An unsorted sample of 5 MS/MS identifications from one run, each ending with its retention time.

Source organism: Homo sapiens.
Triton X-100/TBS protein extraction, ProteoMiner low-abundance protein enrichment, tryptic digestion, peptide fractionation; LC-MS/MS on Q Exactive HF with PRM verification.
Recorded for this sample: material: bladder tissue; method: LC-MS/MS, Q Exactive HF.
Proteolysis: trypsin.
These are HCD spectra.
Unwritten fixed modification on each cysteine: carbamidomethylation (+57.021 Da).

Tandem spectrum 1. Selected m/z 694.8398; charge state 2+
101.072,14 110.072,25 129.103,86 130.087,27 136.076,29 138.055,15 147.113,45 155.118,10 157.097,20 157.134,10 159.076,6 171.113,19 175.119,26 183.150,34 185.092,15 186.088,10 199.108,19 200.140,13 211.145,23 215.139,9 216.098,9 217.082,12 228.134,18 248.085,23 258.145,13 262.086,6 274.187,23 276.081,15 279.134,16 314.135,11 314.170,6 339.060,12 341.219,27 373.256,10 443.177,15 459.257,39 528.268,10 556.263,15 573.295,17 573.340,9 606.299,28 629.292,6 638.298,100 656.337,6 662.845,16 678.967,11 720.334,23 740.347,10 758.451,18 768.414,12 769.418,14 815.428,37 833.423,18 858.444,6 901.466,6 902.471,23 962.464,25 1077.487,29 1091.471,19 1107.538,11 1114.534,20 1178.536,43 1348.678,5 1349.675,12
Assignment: LPTDELM[Oxidation]NPSQK
Posterior probability: 99%
Fragment annotation:
638.298: y11^2
129.103: y1-H2O
147.113: y1
1178.536: y10
459.257: y4
183.150: a2
1077.487: y9
606.299: y11-CH4SO^2
130.087: y1-NH3
962.464: y8
720.334: y6
211.145: b2
1114.534: y10-CH4SO
833.423: y7
573.295: y5
662.845: parent-CH4SO^2
556.263: b5
443.177: PTDE internal
769.418: y7-CH4SO
101.072: imm. Q
258.145: y2-NH3
314.135: PTD internal
528.268: a5
629.292: y11-H2O^2
656.337: y6-CH4SO
Recorded at 39.5 min

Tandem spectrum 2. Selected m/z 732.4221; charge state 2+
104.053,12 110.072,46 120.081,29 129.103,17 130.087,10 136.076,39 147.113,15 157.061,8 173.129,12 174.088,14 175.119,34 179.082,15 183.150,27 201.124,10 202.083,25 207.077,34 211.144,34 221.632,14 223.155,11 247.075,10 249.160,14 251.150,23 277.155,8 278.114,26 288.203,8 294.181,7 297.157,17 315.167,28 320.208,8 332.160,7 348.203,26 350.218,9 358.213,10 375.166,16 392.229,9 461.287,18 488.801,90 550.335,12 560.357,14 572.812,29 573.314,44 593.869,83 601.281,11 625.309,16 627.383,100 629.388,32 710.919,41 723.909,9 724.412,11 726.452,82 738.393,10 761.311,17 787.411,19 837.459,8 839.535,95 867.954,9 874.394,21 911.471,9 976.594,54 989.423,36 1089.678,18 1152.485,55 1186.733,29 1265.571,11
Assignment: [Carbamyl]-YAPLHLVPLIER
Posterior probability: 99%
Fragment annotation:
627.383: y5
839.535: y7
488.801: y8^2
593.869: y10^2
726.452: y6
976.594: y8
110.072: imm. H
136.076: imm. Y
211.144: PL internal
207.077: b1
175.119: y1
629.388: y11^2
1186.733: y10
183.150: PL-CO internal
348.203: PLH internal
278.114: b2
251.150: LH internal
461.287: PLHL internal
1089.678: y9
625.309: b5
375.166: b3
179.082: a1
560.357: PLHLV internal
724.412: parent-NH3^2 13C
223.155: LH-CO internal
738.393: b6
723.909: parent-NH3^2
350.218: HLV internal
837.459: b7
Recorded at 96.6 min

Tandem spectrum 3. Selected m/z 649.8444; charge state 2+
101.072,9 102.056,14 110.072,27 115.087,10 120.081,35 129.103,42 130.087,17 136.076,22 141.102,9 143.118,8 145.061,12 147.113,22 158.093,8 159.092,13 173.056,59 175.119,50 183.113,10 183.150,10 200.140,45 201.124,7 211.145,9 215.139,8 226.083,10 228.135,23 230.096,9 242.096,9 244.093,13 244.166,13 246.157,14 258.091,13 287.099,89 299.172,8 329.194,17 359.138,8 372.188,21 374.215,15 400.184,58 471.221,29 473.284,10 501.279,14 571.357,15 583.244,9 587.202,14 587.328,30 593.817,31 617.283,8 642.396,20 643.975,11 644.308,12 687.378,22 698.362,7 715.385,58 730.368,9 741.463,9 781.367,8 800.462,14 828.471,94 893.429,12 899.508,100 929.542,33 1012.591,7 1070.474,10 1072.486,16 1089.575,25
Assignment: [Carbamyl]-ENLALQNVQAR
Posterior probability: 99%
Fragment annotation:
899.508: y8
828.471: y7
287.099: b2
173.056: b1
715.385: y6
400.184: b3
175.119: y1
200.140: NL-CO internal
587.328: y5
471.221: b4
228.135: NL internal
372.188: a3
374.215: y3
102.056: imm. E
246.157: y2
145.061: a1
473.284: y4
101.072: imm. Q
158.093: y1-NH3
299.172: NLA internal
1012.591: y9
698.362: y6-NH3
Recorded at 50.1 min

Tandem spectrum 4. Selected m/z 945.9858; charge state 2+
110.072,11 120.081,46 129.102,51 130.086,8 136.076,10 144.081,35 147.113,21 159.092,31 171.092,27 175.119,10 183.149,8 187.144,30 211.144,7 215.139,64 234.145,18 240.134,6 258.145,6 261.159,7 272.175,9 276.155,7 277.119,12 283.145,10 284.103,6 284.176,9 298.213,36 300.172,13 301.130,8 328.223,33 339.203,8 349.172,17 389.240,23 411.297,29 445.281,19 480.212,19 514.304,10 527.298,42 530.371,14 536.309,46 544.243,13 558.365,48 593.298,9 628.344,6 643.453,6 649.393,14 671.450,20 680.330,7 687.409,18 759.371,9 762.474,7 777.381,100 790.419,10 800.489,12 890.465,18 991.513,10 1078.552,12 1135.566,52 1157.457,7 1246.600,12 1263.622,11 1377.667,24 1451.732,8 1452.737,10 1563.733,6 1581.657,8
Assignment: TLLWNQGSTLPSLMDSK
Posterior probability: 99%
Fragment annotation:
777.381: y7
215.139: b2
1135.566: y11
129.102: y1-H2O
527.298: LLWN internal
328.223: b3
159.092: imm. W
187.144: a2
1377.667: y13
147.113: y1
480.212: y4
234.145: y2
890.465: y8
349.172: y3
544.243: PSLMD internal
300.172: LW internal
1246.600: y12-NH3
1078.552: y10
1263.622: y12
514.304: b4
991.513: y9
593.298: y5
759.371: y7-H2O
272.175: LW-CO internal
183.149: LP-CO internal
130.086: y1-NH3
301.130: WN internal
211.144: LP internal
680.330: y6
628.344: b5
Recorded at 89.1 min

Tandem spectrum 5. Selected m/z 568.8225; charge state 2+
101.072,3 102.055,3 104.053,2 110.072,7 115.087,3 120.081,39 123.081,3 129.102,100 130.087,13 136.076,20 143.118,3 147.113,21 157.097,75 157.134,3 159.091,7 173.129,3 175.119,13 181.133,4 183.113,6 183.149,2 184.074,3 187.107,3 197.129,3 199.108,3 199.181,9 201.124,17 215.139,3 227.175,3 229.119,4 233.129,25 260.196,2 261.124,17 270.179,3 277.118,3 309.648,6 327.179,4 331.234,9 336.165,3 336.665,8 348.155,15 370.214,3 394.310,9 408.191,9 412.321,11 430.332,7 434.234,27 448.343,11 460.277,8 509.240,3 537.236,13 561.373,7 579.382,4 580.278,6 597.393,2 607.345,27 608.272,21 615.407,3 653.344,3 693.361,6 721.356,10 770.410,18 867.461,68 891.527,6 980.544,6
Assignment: [Carbamyl]-IIPYFEALK
Posterior probability: 99%
Fragment annotation:
129.102: a1
157.097: b1
867.461: y7
120.081: imm. F
434.234: y7^2
607.345: y5
233.129: PY-CO internal
147.113: y1
608.272: PYFEA internal
136.076: imm. Y
770.410: y6
261.124: PY internal
348.155: FEA internal
537.236: PYFE internal
130.087: y1-NH3
721.356: PYFEAL internal
331.234: y3
408.191: PYF internal
460.277: y4
980.544: y8
102.055: imm. E
277.118: FE internal
270.179: b2
260.196: y2
Recorded at 106.7 min